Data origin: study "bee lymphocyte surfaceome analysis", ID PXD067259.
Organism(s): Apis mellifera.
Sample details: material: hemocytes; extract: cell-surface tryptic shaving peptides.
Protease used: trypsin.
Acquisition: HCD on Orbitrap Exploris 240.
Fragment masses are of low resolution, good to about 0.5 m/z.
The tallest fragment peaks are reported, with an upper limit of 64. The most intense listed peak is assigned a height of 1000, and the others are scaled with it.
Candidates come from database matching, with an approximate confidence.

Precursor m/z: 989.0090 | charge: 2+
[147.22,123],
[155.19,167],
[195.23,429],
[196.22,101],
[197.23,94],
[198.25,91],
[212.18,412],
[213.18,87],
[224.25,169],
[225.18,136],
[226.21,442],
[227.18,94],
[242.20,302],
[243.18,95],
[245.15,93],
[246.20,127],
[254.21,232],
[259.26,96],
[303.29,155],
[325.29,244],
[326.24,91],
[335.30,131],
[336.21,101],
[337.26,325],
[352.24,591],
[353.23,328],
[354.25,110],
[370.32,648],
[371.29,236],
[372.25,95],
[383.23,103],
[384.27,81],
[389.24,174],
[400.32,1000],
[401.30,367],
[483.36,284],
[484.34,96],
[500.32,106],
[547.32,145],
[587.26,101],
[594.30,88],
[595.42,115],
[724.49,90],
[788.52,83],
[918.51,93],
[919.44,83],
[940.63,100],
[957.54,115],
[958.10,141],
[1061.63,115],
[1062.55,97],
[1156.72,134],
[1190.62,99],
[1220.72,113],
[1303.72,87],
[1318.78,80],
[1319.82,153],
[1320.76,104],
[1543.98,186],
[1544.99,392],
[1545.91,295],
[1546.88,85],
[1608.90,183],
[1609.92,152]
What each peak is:
ion	m/z
y1	147.22
y2	246.20
y3	303.29
y4	400.32
y5	547.32
y7	788.52
b2	242.20
b3	370.32
b5	595.42
y4-NH3	383.23
b2-H2O	224.25
b3-H2O	352.24
b3 iso1	371.29
y4 iso1	401.30
Proposed peptide: KLQPQYSQSELQM[Oxidation]PGVK (prob. 0.99)
Monoisotopic mass: 1976.0037 Da
Mass error: -0.1 ppm
Intensity explained: 35%
Species: Apis mellifera
Precursor neutral mass: 1976.003 Da
Order taken from the database: K1-L2, P4-Q5, Y6-E10, L11-Q12